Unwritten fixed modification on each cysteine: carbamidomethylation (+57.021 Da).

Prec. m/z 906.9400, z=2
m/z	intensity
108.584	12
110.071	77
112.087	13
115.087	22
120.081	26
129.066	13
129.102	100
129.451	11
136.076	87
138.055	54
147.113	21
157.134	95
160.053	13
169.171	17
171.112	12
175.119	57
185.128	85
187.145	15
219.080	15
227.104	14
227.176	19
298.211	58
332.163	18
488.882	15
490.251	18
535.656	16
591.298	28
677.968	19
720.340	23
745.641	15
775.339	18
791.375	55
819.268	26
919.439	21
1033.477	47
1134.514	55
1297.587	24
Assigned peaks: 112.09 immonium R-NH3, 129.10 y1-H2O, 136.08 immonium Y, 147.11 y1, 157.13 a2, 185.13 b2, 219.08 internal-AM[Oxidation], 227.18 internal-LL, 298.21 b3, 332.16 internal-LAM[Oxidation], 591.30 y4, 720.34 y5, 791.38 y6, 919.44 y7, 1033.48 y8, 1134.51 y9, 1297.59 y10
Likeliest peptide: ALLAM[Oxidation]YTNQAEQCRK
Confidence: 0.99
Competing matches: none in contention
Modified residues: oxidation on M5
Bond coverage: 10 of 14
Source protein: Signal recognition particle subunit SRP72 (SRP72, O76094)
Species: Homo sapiens
Neutral mass: 1811.865 Da
Order taken from the database: A1-L2, A4-M5, Q12-R14

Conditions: Organism: Homo sapiens. Sample conditions: material: fibroblast cells; treatment: interleukin 1-beta; extract: nuclear protein fraction; method: data-dependent LC-MS/MS, Q Exactive, label-free. Peptides were produced with trypsin as the protease. Fragment ions were generated by HCD.